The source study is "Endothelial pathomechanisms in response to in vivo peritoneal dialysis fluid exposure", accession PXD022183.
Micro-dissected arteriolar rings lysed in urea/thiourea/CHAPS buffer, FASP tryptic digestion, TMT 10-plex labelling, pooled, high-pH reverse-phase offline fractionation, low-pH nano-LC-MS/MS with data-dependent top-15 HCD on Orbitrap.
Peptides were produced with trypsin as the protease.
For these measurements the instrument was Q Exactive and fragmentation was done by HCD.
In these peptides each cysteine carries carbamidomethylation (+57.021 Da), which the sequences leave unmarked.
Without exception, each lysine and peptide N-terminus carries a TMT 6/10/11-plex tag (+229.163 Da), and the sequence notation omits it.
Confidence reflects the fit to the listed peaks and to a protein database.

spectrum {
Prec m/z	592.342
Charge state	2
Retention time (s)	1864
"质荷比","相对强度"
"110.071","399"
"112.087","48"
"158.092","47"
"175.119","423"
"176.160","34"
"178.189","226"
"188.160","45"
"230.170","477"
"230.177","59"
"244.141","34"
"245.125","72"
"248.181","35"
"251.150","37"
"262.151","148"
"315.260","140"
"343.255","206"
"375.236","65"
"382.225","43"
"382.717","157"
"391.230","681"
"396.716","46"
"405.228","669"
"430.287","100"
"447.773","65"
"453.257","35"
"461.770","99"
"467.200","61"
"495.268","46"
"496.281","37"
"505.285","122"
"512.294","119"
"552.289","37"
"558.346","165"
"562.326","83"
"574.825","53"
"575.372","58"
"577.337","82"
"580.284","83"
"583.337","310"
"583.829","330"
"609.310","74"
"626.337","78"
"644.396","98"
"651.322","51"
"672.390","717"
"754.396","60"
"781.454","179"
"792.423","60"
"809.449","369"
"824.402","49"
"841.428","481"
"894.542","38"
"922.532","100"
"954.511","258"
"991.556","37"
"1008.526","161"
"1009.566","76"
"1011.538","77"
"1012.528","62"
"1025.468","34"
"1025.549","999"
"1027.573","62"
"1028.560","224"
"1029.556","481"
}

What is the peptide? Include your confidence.
LSQNHISR
Confidence: 0.99

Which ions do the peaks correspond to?
- 110.071: immonium H
- 112.087: immonium R-NH3
- 158.092: y1-NH3
- 175.119: y1
- 230.170: tag ion
- 244.141: y2-H2O
- 245.125: y2-NH3
- 251.150: internal HI
- 262.151: y2
- 315.260: a1
- 343.255: b1
- 375.236: y3
- 396.716: b5-NH3++
- 405.228: b5++
- 430.287: b2
- 453.257: b6-NH3++
- 461.770: b6++
- 467.200: internal SQNH
- 495.268: y4-NH3
- 496.281: b7-H2O++
- 505.285: b7++
- 512.294: y4
- 558.346: b3
- 583.337: precursor-H2O++
- 583.829: precursor-NH3++
- 609.310: y5-NH3
- 626.337: y5
- 644.396: a4
- 672.390: b4
- 754.396: y6
- 781.454: a5
- 792.423: b5-NH3
- 809.449: b5
- 824.402: y7-NH3
- 841.428: y7
- 894.542: a6
- 922.532: b6
- 991.556: b7-H2O
- 1009.566: b7